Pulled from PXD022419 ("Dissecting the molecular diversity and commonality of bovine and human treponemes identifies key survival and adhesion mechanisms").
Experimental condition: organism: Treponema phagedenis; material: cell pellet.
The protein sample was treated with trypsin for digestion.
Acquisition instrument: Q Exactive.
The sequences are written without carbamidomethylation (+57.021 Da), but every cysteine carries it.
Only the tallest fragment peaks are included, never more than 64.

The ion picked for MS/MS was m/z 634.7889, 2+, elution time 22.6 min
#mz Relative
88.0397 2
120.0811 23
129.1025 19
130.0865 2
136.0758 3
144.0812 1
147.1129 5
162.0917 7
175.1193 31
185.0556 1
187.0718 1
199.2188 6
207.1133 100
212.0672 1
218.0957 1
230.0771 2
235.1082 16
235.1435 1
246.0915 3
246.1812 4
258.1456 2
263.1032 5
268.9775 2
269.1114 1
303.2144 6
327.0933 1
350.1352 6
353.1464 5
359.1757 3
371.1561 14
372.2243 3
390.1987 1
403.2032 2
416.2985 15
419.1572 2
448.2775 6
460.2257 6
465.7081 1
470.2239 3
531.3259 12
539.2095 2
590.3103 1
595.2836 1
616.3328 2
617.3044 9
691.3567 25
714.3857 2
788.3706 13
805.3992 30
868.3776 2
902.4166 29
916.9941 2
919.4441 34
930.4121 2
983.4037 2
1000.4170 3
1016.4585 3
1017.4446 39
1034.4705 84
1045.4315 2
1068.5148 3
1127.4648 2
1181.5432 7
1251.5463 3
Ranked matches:
1) SFDNNCDLKR - 99%
Formula: C51H81N17O19S
Calculated mass: 1267.5615 Da
Share of listed intensity explained: 78%
Bonds covered: 9 of 9
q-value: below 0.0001
Protein match: Transcription elongation factor GreA (greA, A0A0B7GV08)
Peak identities: 88.0397 [imm(D)], 120.0811 [imm(F)], 175.1193 [y1], 207.1133 [a2], 230.0771 [int. DN], 235.1082 [b2], 263.1032 [int. FD], 303.2144 [y2], 350.1352 [b3], 403.2032 [y6 2+], 416.2985 [y3], 460.2257 [y7 2+], 531.3259 [y4], 691.3567 [y5], 788.3706 [y6-NH3], 805.3992 [y6], 902.4166 [y7-NH3], 919.4441 [y7], 1016.4585 [y8-H2O], 1017.4446 [y8-NH3], 1034.4705 [y8], 1181.5432 [y9]